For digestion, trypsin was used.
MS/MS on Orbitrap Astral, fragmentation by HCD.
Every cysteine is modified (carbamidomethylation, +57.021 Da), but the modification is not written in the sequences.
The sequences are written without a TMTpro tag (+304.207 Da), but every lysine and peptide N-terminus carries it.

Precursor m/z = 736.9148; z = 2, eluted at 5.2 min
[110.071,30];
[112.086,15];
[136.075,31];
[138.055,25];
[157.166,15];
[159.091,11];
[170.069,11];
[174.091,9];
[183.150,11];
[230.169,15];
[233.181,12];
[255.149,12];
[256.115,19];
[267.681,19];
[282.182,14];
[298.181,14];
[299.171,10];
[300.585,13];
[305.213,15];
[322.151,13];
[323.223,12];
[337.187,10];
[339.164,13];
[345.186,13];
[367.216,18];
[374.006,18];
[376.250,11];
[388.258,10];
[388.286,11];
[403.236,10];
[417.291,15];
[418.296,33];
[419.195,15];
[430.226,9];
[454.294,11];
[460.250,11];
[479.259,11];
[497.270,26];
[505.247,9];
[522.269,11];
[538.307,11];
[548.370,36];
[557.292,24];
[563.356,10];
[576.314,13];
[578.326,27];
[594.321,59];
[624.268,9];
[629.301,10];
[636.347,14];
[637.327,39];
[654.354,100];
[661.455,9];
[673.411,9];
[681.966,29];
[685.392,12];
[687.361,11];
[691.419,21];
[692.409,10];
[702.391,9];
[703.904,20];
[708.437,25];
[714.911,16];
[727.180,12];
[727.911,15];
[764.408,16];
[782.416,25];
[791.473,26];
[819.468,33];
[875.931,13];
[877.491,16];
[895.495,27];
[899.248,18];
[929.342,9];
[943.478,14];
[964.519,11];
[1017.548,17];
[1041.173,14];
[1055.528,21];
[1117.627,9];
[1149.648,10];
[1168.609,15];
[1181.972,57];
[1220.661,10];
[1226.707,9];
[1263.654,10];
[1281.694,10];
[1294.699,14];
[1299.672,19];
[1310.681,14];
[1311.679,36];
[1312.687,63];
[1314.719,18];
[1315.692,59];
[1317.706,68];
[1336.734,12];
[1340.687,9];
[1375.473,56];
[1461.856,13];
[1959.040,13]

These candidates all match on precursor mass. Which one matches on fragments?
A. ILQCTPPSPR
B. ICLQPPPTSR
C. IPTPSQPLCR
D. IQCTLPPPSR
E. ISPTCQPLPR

B (ICLQPPPTSR).

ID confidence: 99%
Peak identities: {"112.086": "imm R-NH3", "305.213": "intact tag", "345.186": "y3-H2O", "418.296": "b1", "460.250": "y4", "578.326": "b2", "636.347": "y6-H2O", "637.327": "y6-NH3", "654.354": "y6", "727.911": "parent-H2O 2+", "764.408": "y7-H2O", "782.416": "y7", "791.473": "a4", "819.468": "b4", "877.491": "y8-H2O", "895.495": "y8", "1055.528": "y9"}